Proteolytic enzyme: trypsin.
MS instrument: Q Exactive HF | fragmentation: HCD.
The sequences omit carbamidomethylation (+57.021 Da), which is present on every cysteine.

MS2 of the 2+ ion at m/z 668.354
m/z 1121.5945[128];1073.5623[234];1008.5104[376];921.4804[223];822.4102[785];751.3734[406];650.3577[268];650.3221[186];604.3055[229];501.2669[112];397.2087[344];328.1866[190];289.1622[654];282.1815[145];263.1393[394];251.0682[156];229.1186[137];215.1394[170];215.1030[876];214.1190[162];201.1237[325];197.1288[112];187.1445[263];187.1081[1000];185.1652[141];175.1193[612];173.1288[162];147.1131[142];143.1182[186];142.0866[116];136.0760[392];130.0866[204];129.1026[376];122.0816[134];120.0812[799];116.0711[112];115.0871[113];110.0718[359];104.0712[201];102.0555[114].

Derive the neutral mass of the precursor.
By the relation M = (m/z − 1.00728) × 2, M is 1334.693 Da.

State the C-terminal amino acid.
Residue: arginine (R).

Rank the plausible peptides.
DVLSVAFSIDNR
Confidence: 99%
Other possibilities: none close

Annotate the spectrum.
175.1193 y1
289.1622 y2
604.3055 y5
751.3734 y6
822.4102 y7
921.4804 y8
1008.5104 y9
1121.5945 y10
215.1030 b2
328.1866 b3
397.2087 b4-18
187.1081 a2
173.1288 LS-28 internal
201.1237 LS internal
229.1186 ID internal
120.0812 imm(F)

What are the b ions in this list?
b2 and b3.

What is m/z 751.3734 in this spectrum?
mz=751.3734; ion=y6; description=the last 6 residues (FSIDNR), charge 1+